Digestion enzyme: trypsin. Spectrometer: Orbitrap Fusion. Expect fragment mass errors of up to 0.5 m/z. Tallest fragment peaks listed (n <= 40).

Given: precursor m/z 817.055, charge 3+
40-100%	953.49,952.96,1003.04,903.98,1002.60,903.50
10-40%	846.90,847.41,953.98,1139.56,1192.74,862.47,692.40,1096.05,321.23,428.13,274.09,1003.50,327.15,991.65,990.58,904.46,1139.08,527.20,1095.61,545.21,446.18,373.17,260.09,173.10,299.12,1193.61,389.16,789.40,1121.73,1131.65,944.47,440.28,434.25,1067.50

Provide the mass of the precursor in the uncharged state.
2448.143 Da; that is (m/z − 1.00728) times 3.

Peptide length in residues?
A total of 23 residues.

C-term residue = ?
K, that is, lysine.

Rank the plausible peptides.
GDSGEVVIDLDKDDEGIEEISSK, probability 99%

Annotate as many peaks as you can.
mz,ion
173.10,b2
260.09,b3
299.12,b4-H2O
321.23,y3
428.13,b5-H2O
434.25,y4
446.18,b5
527.20,b6-H2O
545.21,b6
692.40,y6
789.40,y14++
846.90,y15++
862.47,y8
903.50,y16++
952.96,y17++
991.65,y9
1002.60,y18++
1067.50,y19++
1095.61,y20++
1139.08,y21++